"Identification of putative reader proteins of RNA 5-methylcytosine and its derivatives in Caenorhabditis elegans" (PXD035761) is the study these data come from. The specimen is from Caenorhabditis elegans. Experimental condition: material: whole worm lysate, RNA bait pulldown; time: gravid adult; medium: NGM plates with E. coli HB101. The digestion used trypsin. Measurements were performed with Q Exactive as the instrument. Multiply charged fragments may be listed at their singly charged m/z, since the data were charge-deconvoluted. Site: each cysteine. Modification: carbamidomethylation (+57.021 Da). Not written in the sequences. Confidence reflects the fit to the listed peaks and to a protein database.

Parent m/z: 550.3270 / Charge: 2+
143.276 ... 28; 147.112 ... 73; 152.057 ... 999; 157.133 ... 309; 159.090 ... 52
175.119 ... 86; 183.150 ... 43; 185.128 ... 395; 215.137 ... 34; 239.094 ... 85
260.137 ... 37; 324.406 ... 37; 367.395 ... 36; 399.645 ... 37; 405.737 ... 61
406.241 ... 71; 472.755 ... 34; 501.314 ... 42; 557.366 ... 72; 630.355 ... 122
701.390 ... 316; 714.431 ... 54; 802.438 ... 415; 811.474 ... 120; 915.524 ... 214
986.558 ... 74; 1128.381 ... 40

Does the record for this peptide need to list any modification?
No reportable modification.

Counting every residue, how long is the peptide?
The peptide has 10 residues.

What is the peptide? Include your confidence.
{"LALTAENIVR": "very high"}

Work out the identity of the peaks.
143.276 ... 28 n/a; 147.112 ... 73 n/a; 152.057 ... 999 n/a; 157.133 ... 309 a2+; 159.090 ... 52 n/a
175.119 ... 86 y1+; 183.150 ... 43 n/a; 185.128 ... 395 b2+; 215.137 ... 34 internal LT; 239.094 ... 85 n/a
260.137 ... 37 n/a; 324.406 ... 37 n/a; 367.395 ... 36 n/a; 399.645 ... 37 n/a; 405.737 ... 61 n/a
406.241 ... 71 n/a; 472.755 ... 34 n/a; 501.314 ... 42 y4+; 557.366 ... 72 n/a; 630.355 ... 122 y5+
701.390 ... 316 y6+; 714.431 ... 54 n/a; 802.438 ... 415 y7+; 811.474 ... 120 n/a; 915.524 ... 214 y8+
986.558 ... 74 y9+; 1128.381 ... 40 n/a